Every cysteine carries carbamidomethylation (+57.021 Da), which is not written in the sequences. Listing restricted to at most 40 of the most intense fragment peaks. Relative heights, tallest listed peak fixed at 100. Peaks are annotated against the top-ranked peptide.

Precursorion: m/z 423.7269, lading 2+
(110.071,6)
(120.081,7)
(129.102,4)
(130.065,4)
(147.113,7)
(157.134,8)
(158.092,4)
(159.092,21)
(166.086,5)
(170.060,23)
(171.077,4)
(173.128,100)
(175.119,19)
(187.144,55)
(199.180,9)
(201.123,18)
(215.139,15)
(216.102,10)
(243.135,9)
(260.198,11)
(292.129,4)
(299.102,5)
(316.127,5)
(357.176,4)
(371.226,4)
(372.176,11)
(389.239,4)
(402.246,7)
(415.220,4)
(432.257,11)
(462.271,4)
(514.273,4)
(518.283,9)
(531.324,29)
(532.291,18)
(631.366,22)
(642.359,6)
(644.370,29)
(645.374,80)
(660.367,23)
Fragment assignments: {"158.092": "y1-NH3", "159.092": "immonium W", "175.119": "y1", "316.127": "b2", "432.257": "y4", "531.324": "y5", "642.359": "y6-H2O", "660.367": "y6"}
Putative IDs:
  WEVGSLR	95%
Monoisotopic mass: 845.4396 Da
Share of listed intensity explained: 19%
Backbone bonds with an ion: 4 of 6
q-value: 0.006
Source protein: Sushi domain containing 2 (SUSD2, F1MSE7)
Protein positions: 269-275
Taxon: Bos taurus
Neutral mass: 845.439 Da
Order not shown by the fragments: G4-L6

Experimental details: The material is from Bos taurus. Conditions of this sample: strain: Holstein; material: rumen epithelium. Proteolysis was carried out with trypsin. The instrument in this experiment was Q Exactive HF; ions were fragmented by HCD.